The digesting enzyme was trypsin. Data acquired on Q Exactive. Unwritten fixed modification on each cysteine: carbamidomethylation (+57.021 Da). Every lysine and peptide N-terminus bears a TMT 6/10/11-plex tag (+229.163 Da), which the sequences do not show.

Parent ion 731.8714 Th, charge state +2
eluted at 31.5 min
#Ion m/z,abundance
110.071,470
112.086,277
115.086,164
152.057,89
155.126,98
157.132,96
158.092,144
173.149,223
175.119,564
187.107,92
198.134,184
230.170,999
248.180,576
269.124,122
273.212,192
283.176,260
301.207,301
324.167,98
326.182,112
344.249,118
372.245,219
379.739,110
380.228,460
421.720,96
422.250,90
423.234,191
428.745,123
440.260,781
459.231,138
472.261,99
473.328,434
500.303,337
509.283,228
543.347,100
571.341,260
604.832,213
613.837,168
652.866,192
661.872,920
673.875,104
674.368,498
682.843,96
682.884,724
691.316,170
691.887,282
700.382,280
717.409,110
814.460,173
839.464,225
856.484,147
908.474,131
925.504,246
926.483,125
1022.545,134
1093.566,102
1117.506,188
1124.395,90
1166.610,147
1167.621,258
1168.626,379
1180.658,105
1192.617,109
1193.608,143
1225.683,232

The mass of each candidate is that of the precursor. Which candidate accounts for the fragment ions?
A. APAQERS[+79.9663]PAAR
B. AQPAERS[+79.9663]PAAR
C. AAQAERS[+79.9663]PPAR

C, peptide AAQAERS[+79.9663]PPAR. b and y ions matched to peaks: 2 for A, 2 for B and 9 for C.

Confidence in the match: very high, 99%
Ion assignments: 112.086 -> R-NH3 immonium, 158.092 -> y1-NH3, 175.119 -> y1, 230.170 -> intact tag, 273.212 -> a1, 301.207 -> b1, 326.182 -> y3-NH3, 344.249 -> a2, 372.245 -> b2, 422.250 -> y4-H2O, 423.234 -> y4-NH3, 428.745 -> b6^2, 440.260 -> y4, 500.303 -> b3, 509.283 -> y5-H3PO4, 543.347 -> a4, 571.341 -> b4, 682.884 -> precursor-H3PO4^2, 700.382 -> b5, 839.464 -> b6-NH3, 856.484 -> b6, 925.504 -> b7-H3PO4